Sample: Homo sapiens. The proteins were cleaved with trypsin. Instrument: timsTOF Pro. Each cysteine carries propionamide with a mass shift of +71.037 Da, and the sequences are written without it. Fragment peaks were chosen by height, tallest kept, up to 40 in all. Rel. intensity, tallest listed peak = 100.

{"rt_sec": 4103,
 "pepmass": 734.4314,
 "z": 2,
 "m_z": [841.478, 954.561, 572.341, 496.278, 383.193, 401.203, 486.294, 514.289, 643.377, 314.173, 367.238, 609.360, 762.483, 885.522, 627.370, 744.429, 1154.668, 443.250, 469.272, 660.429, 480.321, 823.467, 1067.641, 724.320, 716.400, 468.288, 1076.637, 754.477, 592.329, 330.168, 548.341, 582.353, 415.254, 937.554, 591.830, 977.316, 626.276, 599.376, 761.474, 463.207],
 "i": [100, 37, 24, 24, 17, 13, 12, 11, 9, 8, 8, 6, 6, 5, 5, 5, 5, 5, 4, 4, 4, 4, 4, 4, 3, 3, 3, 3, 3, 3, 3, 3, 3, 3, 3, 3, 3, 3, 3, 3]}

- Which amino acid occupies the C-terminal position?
  Lysine, symbol K.

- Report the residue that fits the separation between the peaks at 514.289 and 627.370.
  Observed 113.081, residue mass 113.084, matched to leucine or isoleucine (L/I).

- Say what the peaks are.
  572.341 -> y6 | 643.377 -> y7 | 744.429 -> y8 | 841.478 -> y9 | 954.561 -> y10 | 1067.641 -> y11 | 1154.668 -> y12 | 314.173 -> b3 | 401.203 -> b4 | 514.289 -> b5 | 627.370 -> b6 | 823.467 -> y9-H2O | 469.272 -> y10-NH3(2+) | 383.193 -> b4-H2O | 496.278 -> b5-H2O | 609.360 -> b6-H2O | 486.294 -> a5 | 599.376 -> a6 | 330.168 -> LES internal | 443.250 -> LESI internal

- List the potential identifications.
  ALESILPTAPSAGLK 99%

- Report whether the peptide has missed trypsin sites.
  Missed cleavages: none.

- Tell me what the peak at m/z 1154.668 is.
  m/z 1154.668 = y12; the last 12 residues (SILPTAPSAGLK), charge 1+.

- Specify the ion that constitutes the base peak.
  The peak at m/z 841.478 is y9: the last 9 residues (PTAPSAGLK), charge 1+.

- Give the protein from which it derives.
  LON peptidase N-terminal domain and RING finger protein 2 (LONRF2, Q1L5Z9), residues 386 to 400.